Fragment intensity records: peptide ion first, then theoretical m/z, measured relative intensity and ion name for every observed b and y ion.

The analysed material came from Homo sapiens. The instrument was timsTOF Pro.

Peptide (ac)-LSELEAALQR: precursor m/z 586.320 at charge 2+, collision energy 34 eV
'372.177': 23 [b3]
'416.262': 44 [y3]
'487.299': 25 [y4]
'558.336': 46 [y5]
'614.303': 30 [b5]
'685.340': 28 [b6]
'687.378': 100 [y6]
'800.462': 32 [y7]
'929.505': 53 [y8]
'1016.537': 36 [y9]

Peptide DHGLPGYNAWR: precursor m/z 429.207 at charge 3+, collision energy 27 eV
'253.093': 26 [b2]
'310.115': 40 [b3]
'361.198': 35 [y2]
'423.199': 35 [b4]
'432.235': 100 [y3]
'520.251': 9 [b5]
'546.278': 61 [y4]
'577.273': 25 [b6]
'709.342': 28 [y5]
'740.336': 7 [b7]
'766.363': 30 [y6]

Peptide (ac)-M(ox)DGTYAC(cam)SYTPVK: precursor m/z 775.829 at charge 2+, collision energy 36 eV
'343.234': 100 [y3]
'444.282': 45 [y4]
'607.345': 40 [y5]
'694.377': 35 [y6]
'854.408': 33 [y7]
'925.445': 40 [y8]
'1088.508': 27 [y9]

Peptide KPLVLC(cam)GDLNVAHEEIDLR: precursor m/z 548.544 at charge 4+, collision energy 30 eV
'288.203': 36 [y2]
'438.307': 47 [b4]
'456.233': 32 [y7²⁺]
'491.751': 100 [y8²⁺]
'516.314': 30 [y4]
'551.392': 86 [b5]
'598.307': 57 [y10²⁺]
'645.357': 29 [y5]
'711.422': 62 [b6]
'712.362': 55 [y12²⁺]
'740.873': 11 [y13²⁺]
'768.444': 21 [b7]
'774.399': 23 [y6]
'820.888': 29 [y14²⁺]
'838.427': 29 [b15²⁺]
'883.471': 36 [b8]
'911.458': 34 [y7]
'982.495': 50 [y8]
'983.507': 9 [y17²⁺]
'1081.564': 30 [y9]